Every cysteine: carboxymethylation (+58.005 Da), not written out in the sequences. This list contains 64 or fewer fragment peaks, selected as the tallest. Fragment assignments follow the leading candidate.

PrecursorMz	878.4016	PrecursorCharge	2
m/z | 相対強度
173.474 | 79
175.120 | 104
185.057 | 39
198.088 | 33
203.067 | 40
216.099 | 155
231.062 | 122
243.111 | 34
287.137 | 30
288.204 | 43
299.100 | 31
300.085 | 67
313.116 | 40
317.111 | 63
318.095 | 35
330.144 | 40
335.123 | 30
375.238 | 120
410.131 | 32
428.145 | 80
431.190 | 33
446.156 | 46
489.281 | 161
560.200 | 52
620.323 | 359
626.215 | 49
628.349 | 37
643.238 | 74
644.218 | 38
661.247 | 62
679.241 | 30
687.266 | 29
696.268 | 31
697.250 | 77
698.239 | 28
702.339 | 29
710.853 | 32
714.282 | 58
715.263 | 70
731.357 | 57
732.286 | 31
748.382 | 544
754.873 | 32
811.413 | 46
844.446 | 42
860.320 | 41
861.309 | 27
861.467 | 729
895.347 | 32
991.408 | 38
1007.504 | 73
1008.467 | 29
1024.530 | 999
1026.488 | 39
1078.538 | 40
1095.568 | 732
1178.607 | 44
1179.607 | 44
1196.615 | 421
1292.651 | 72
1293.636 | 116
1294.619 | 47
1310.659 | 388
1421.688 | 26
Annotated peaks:
y1	175.12
y2	288.20
y3	375.24
y4	489.28
y5	620.32
y6	748.38
y7	861.47
y8	1024.53
y9	1095.57
y10	1196.62
y11	1310.66
b2	231.06
b3	318.10
b4	446.16
b5	560.20
b6	661.25
b7	732.29
b8	895.35
y6-17	731.36
y7-17	844.45
y8-17	1007.50
y9-17	1078.54
y10-18	1178.61
y11-18	1292.65
y11-17	1293.64
y12-17	1421.69
y12-18^2	710.85
y13-17^2	754.87
b3-18	300.09
b4-18	428.15
b6-18	643.24
b6-17	644.22
b7-17	715.26
b9-17	991.41
a2	203.07
internal-SQ-18	198.09
internal-SQ	216.10
internal-QN	243.11
internal-NTA	287.14
internal-SQN	330.14
internal-SQNT	431.19
y10-18+i	1179.61
Sequence: DDSQNTAYLQMNSLR, probability 0.98
Mods: none | Molecular formula: C71H114N22O28S | Precursor mass error: -0.4 ppm | Bonds covered: 13 of 14

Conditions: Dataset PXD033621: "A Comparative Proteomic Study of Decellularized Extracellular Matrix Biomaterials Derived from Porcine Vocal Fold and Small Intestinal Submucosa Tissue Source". This sample is of Sus scrofa origin. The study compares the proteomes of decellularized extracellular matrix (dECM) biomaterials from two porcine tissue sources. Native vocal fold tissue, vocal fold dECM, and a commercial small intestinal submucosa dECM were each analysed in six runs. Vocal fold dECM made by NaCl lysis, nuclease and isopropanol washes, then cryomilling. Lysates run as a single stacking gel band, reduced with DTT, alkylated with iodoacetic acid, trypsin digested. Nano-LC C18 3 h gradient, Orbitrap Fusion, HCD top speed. Experimental condition: material: vocal fold; treatment: decellularized. The proteins underwent trypsin digestion. The measurements were made on Orbitrap Fusion.